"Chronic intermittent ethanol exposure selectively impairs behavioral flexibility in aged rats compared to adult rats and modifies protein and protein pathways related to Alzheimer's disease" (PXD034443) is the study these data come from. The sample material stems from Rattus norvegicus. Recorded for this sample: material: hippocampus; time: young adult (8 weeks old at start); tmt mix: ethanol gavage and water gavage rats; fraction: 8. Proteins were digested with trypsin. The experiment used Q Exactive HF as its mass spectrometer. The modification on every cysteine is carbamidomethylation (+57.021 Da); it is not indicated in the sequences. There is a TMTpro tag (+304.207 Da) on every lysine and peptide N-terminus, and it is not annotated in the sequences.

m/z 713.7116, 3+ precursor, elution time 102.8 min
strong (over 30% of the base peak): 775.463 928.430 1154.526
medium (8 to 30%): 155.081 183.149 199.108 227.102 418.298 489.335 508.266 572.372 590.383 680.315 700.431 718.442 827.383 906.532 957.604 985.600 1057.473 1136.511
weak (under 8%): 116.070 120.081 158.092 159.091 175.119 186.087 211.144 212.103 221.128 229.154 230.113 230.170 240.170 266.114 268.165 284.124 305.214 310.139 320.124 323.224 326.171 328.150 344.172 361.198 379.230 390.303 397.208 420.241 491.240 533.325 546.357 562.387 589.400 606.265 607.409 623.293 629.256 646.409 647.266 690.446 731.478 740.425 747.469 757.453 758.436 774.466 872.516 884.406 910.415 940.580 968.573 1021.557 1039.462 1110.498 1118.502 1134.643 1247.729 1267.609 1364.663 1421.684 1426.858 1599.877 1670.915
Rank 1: IATQGPLPETFGDFWR
Match confidence: confident
Formula: C94[13C]7H148N22[15N]2O27; Theoretical neutral mass: 2138.1121 Da; Explained intensity: 88%; Precursor neutral mass: 2138.113 Da; Specificity: one end was not made by the enzyme
Annotated peaks: 120.081 = Imm-F, 155.081 = internal GP, 158.092 = y1-17, 159.091 = Imm-W, 175.119 = y1, 183.149 = internal PL-28, 186.087 = internal QG, 199.108 = internal PE-28, 211.144 = internal PL, 212.103 = internal TQ-18, 227.102 = internal PE, 230.113 = internal TQ, 268.165 = internal GPL, 305.214 = cleaved tag, 310.139 = internal PET-18, 320.124 = internal FGD, 328.150 = internal PET, 344.172 = y2-17, 361.198 = y2, 390.303 = a1, 418.298 = b1, 489.335 = b2, 491.240 = y3-17, 508.266 = y3, 562.387 = a3, 572.372 = b3-18, 590.383 = b3, 606.265 = y4-17, 623.293 = y4, 647.266 = internal PETFGD, 680.315 = y5, 690.446 = a4, 700.431 = b4-18, 718.442 = b4, 747.469 = a5, 757.453 = b5-18, 758.436 = b5-17, 775.463 = b5, 827.383 = y6, 872.516 = b6, 910.415 = y7-18, 928.430 = y7, 957.604 = a7, 968.573 = b7-17, 985.600 = b7, 1039.462 = y8-18, 1057.473 = y8, 1136.511 = y9-18, 1154.526 = y9, 1267.609 = y10, 1364.663 = y11, 1421.684 = y12